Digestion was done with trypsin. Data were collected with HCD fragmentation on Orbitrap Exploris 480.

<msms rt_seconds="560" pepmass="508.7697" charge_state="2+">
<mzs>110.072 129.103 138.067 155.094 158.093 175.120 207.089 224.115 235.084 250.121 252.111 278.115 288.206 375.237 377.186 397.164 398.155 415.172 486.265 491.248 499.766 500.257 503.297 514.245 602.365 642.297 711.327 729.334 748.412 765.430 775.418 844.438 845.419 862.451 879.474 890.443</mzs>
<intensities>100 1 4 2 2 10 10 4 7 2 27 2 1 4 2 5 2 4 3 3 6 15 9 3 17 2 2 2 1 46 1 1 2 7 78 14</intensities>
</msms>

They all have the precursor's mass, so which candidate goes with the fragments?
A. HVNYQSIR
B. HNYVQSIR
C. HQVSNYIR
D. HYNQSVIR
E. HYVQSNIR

Option B. b and y ions with a match: 8 for A, 12 for B, 4 for C, 6 for D and 4 for E.

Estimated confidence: 99%
Marked peaks: immonium H at 110.072; y1-NH3 at 158.093; y1 at 175.120; a2 at 224.115; b2-NH3 at 235.084; internal NY-CO at 250.121; b2 at 252.111; internal NY at 278.115; y2 at 288.206; y3 at 375.237; internal NYV at 377.186; b3-H2O at 397.164; b3 at 415.172; y4-NH3 at 486.265; precursor-H2O²⁺ at 499.766; precursor-NH3²⁺ at 500.257; y4 at 503.297; b4 at 514.245; y5 at 602.365; b5 at 642.297; b6-H2O at 711.327; b6 at 729.334; y6 at 765.430; y7-NH3 at 862.451; y7 at 879.474